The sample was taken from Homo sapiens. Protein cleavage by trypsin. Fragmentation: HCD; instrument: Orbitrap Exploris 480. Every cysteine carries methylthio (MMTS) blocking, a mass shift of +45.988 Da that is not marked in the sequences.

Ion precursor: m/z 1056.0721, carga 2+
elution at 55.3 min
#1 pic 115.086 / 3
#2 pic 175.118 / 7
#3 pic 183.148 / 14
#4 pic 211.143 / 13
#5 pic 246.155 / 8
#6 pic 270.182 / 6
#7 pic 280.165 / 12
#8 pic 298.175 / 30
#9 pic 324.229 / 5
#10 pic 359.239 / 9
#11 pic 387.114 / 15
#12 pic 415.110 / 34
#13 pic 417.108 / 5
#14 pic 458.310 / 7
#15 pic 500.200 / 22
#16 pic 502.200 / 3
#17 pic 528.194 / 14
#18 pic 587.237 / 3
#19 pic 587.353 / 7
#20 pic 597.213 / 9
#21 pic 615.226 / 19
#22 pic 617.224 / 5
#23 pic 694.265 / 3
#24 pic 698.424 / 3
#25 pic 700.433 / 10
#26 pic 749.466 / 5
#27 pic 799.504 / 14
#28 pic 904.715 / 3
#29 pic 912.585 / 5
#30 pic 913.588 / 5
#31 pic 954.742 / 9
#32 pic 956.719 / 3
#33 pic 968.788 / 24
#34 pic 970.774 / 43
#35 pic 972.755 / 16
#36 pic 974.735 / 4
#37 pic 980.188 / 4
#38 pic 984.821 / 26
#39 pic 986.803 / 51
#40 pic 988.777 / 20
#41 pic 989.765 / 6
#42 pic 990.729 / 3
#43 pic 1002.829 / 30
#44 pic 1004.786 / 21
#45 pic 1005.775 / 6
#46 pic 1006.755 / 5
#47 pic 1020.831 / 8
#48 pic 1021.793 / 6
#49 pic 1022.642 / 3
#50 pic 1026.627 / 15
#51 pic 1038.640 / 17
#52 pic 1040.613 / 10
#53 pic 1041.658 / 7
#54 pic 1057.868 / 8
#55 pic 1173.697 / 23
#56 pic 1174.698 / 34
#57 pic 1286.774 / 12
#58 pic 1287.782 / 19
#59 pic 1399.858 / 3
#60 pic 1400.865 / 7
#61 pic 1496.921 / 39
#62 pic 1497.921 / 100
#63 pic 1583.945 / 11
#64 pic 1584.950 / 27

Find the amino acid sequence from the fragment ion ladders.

The uncharged mass of the precursor at m/z 1056.0721 (2+) is 2110.130 Da.

y ions, from the C-terminus, starting at water plus a proton (19.018):
y1 175.118: +156.100 = R
y2 246.155: +71.037 = A
y3 359.239: +113.084 = L/I
y4 458.310: +99.071 = V
y5 587.353: +129.043 = E
y6 700.433: +113.080 = L/I
y7 799.504: +99.071 = V
y8 912.585: +113.081 = L/I
y9 1026.627: +114.042 = N
y10 1173.697: +147.070 = F
y11 1286.774: +113.077 = L/I
y12 1399.858: +113.084 = L/I
y13 1496.921: +97.063 = P
y14 1583.945: +87.024 = S
Whole peptide (MH+) minus the last y ion: 527.19 = an unassigned stretch

b ladder (N-terminus first), start = proton (1.007):
b? 415.110: +414.103 = an unassigned stretch
b? 528.194: +113.084 = L/I
b? 615.226: +87.032 = S

Together the steps give <414.103>LSPLLFNLVLEVLAR, with each open stretch written as its mass. Leu and Ile weigh the same, so both are written L.

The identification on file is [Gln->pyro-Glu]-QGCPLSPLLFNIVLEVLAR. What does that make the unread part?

[Gln->pyro-Glu]-QGC[Methylthio]P weighs 414.103, for the gap of 414.103.
Its calculated mass is 2110.132 Da, and the precursor gives 2110.130.

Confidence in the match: 0.99
Fragment annotation: 1496.921 (y13), 415.110 (b4), 1174.698 (y10 M+1), 298.175 (int(PLS)), 1173.697 (y10), 500.200 (a5), 615.226 (b6), 387.114 (a4), 1026.627 (y9), 528.194 (b5), 799.504 (y7), 280.165 (int(PLS-H2O)), 1286.774 (y11), 1583.945 (y14), 700.433 (y6), 597.213 (b6-H2O), 359.239 (y3), 246.155 (y2), 458.310 (y4), 587.353 (y5), 175.118 (y1), 913.588 (y8 M+1), 912.585 (y8), 324.229 (int(PLL)), 1399.858 (y12), 694.265 (b7-H2O), 698.424 (int(PLLFNI))